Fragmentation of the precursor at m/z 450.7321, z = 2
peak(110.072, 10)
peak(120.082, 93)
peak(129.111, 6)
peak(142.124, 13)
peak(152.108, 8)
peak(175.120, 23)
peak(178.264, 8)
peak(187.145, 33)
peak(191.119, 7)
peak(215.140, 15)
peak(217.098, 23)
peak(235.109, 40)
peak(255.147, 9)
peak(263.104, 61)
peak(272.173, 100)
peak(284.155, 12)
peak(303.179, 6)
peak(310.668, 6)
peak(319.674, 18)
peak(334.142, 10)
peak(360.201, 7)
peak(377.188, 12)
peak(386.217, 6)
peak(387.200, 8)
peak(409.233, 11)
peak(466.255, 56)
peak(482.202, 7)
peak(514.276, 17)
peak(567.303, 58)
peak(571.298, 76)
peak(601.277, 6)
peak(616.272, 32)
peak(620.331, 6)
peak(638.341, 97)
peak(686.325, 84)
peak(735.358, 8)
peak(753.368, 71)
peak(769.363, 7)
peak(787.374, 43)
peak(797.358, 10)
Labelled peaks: y1 +R = 175.120, y3 +GA = 303.179, y5 +PN = 514.276, y6 +G = 571.298, y7 +D = 686.325, y8 +T = 787.374, b2 +LT = 215.140, y8-H2O = 769.363, a2 = 187.145
Putative peptide: LTDGPNGAR (99%)
Modifications: none; Formula: C36H61N13O14; Precursor error: +3.9 ppm; Explained intensity: 27%; Protein match: Beta-D-glucoside glucohydrolase (RHE_PD00043, Q8KKX3); Observed mass: 899.450 Da; Stretches of unproven order: P5-N6, G7-A8
Probably co-isolated: FDATGHPR/2 at m/z 450.72, with b2 = 263.104, y2 = 272.173, b3 = 334.142, y3 = 409.233, y4 = 466.255, y5 = 567.303, y6 = 638.341, y7 = 753.368

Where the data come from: The origin of the sample is Rhizobium etli CFN 42. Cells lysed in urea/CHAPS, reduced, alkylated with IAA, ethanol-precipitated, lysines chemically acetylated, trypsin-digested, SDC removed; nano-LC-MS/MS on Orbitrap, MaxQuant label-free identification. Conditions of this sample: strain: CFN42; material: bacteroids from root nodules; setting: symbiosis with Phaseolus vulgaris; time: 18 days post-inoculation. Proteolysis was carried out with trypsin. The measurements used LTQ as the mass spectrometer and HCD for fragmentation.